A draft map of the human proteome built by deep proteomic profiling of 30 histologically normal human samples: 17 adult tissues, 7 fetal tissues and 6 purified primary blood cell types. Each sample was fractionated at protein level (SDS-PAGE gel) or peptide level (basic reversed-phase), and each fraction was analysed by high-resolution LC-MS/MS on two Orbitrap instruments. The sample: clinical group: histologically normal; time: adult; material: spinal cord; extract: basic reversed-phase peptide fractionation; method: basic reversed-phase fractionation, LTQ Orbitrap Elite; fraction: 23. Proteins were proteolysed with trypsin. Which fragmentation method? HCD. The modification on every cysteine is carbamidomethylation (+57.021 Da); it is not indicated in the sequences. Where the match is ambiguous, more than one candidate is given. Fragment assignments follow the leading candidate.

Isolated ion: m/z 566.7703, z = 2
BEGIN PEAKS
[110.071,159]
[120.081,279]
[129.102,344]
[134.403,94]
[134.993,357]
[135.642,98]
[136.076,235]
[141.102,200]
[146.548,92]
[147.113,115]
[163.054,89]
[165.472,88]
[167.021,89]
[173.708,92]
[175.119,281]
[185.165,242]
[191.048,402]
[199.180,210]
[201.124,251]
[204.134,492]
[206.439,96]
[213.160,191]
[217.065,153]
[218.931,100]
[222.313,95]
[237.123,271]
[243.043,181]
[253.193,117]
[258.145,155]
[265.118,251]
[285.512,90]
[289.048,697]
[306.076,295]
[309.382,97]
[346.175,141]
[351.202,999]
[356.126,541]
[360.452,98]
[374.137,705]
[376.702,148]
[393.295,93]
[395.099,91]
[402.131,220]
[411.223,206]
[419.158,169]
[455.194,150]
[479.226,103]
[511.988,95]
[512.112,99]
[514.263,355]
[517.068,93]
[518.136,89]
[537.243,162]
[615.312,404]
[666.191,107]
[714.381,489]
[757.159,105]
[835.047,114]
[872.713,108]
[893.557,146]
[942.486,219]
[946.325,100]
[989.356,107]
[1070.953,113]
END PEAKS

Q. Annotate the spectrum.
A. 147.113 y1 +K, 204.134 y2 +G, 351.202 y3 +F, 514.263 y4 +Y, 615.312 y5 +T, 714.381 y6 +V, 942.486 y8 +DL, 191.048 b1 +[Carbamyl]-M[Oxidation], 306.076 b2 +D, 419.158 b3 +L, 129.102 y1-H2O, 163.054 a1, 120.081 imm(F), 136.076 imm(Y)

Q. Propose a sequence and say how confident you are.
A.
1. [Carbamyl]-M[Oxidation]DLVTYFGK (confidence 99%)